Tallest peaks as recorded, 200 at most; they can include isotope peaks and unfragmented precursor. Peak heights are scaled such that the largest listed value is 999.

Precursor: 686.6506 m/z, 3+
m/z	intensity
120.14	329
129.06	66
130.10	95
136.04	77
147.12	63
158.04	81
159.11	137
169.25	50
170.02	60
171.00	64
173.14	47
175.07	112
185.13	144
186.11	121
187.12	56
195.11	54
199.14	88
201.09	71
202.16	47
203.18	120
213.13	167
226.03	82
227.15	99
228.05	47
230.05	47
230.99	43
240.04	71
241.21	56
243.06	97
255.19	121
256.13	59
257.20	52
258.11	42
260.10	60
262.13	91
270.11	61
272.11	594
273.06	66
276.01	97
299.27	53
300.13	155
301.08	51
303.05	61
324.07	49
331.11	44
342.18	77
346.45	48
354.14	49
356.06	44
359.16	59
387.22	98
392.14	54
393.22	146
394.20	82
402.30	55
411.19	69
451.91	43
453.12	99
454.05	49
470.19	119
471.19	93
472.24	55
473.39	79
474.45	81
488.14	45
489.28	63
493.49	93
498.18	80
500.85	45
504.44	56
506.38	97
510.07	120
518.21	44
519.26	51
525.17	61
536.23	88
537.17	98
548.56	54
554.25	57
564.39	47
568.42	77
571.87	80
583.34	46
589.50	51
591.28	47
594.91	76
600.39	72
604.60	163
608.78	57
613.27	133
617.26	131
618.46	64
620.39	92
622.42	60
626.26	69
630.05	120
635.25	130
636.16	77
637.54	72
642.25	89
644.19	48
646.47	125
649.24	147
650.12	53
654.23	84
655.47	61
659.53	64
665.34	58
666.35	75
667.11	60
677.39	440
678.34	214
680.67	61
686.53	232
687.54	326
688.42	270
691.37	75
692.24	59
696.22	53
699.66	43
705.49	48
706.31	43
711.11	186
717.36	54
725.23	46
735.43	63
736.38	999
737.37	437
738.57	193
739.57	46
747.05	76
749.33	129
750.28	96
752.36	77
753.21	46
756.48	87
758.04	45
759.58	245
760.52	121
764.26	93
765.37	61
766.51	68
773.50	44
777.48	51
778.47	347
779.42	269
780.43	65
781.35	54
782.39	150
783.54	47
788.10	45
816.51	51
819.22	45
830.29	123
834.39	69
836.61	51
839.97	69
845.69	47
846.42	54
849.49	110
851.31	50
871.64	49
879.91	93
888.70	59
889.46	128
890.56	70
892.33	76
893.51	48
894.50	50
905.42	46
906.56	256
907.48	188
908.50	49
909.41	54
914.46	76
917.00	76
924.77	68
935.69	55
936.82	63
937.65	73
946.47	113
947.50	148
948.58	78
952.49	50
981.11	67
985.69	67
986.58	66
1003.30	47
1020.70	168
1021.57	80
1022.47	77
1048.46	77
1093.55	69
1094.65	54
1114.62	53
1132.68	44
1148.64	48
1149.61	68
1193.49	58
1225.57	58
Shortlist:
* QETEFFQQNQTGNIMSR: 0.99
Mods: none
Chemical formula: C86H132N26O31S
Calculated monoisotopic mass: 2056.9273 Da
Mass error: +1.3 ppm
Cleavages seen: 12 of 16
Protein: Antigen peptide transporter 1 (TAP1, Q03518)
Taxon: Homo sapiens
Marked peaks: 677.39: y6, 778.47: y7, 120.14: F immonium, 906.56: y8, 678.34: y6 13C, 907.48: y8 13C, 711.11: b12-H2O(2+), 782.39: b6, 393.22: y3, 635.25: b5, 175.07: y1, 506.38: y4, 620.39: y5, 262.13: y2, 359.16: b3, 1148.64: y10, 783.54: b6 13C

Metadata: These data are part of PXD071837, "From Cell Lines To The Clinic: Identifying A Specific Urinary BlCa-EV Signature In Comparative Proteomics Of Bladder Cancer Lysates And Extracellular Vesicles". The sample was obtained from Homo sapiens. Cleavage enzyme: trypsin. The spectra come from Orbitrap Eclipse, and fragmentation was by HCD. Fragments were measured at unit resolution, so match them within 0.5 m/z.